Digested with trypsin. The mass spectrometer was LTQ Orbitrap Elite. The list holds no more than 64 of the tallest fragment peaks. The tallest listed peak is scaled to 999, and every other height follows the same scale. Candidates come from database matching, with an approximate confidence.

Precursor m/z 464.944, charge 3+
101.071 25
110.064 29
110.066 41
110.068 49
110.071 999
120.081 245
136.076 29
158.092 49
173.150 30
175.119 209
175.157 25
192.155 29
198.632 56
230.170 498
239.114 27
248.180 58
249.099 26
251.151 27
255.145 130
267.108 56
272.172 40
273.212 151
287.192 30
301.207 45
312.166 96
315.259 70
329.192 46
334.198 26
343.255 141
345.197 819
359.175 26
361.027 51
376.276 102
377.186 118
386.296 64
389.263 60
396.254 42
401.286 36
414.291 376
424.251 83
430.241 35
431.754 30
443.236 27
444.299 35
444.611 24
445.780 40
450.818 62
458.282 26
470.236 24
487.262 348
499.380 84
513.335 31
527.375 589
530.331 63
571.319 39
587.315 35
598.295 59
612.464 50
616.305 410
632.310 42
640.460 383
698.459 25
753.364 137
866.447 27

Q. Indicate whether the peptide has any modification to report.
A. Yes, modified as follows: a TMT 6/10/11-plex tag on the N-terminus.

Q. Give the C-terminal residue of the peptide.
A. Arginine, i.e. R.

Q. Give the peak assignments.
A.
175.119: y1
272.172: y2
329.192: y3
430.241: y4
487.262: y5
616.305: y6
753.364: y7
377.186: y7++
866.447: y8
343.255: b1
414.291: b2
527.375: b3
640.460: b4
389.263: b5++
158.092: y1-NH3
255.145: y2-NH3
312.166: y3-NH3
470.236: y5-NH3
598.295: y6-H2O
315.259: a1
386.296: a2
499.380: a3
612.464: a4
239.114: internal HE-CO
249.099: internal HE-H2O
251.151: internal LH
267.108: internal HE
110.071: Imm-H
230.170: cleaved tag

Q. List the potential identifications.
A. [TMT6plex]-LALLHEGTGPR, probability 0.99

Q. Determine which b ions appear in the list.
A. b1, b2, b3, b4 and b5.

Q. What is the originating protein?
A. Structural maintenance of chromosomes protein 3 (Smc3, P97690), residues 62 to 72 (shared; other genes: 1).